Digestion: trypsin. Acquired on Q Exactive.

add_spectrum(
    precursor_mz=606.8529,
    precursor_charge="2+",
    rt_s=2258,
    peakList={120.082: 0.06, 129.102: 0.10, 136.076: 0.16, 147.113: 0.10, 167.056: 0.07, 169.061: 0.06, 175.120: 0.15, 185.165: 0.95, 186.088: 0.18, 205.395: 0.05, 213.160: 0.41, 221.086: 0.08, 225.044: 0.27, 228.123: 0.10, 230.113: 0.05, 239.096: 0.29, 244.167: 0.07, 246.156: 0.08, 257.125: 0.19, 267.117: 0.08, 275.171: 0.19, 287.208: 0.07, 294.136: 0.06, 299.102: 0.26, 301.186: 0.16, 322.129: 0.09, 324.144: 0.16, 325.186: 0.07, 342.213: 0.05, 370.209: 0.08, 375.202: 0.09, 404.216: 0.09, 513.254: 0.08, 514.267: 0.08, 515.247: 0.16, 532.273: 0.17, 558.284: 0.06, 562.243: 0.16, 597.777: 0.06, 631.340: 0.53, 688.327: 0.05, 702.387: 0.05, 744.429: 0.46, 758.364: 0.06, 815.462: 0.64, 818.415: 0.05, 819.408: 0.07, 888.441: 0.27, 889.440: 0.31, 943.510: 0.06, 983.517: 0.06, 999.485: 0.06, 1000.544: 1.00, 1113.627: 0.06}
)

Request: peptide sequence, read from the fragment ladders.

For precursor m/z 606.8529 and charge 2+: neutral mass 1211.691 Da.

Series: y; read from: C-terminus; start: water plus a proton (19.018):
y1 147.113: +128.095 = K
y 275.171: +128.058 = a gap that fits Q, or A + G (order open)
y 404.216: +129.045 = E
y 532.273: +128.057 = Q
y 631.340: +99.067 = V
y 744.429: +113.089 = L/I
y 815.462: +71.033 = A
y 1000.544: +185.082 = a gap that fits A + N, or G + Q (order open)
y 1113.627: +113.083 = L/I
Beyond the last y ion, up to the whole peptide (MH+): 99.07 = V

Partial sequence: VL[185.082]ALVQE[128.058]K. Read L as L or I.

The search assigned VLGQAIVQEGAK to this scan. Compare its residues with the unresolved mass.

185.082 = GQ (calculated 185.080)
128.058 = GA (calculated 128.059)
The peptide's calculated mass is 1211.687 Da.

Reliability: firm
Ion assignments:
ion	m/z
y1	147.113
y3	275.171
y4	404.216
y5	532.273
y6	631.340
y7	744.429
y8	815.462
y10	1000.544
y11	1113.627
b2	213.160
y1-18	129.102
y5-18	514.267
y5-17	515.247
y10-17	983.517
a2	185.165
int GQ	186.088
int GQA	257.125
int LGQA	370.209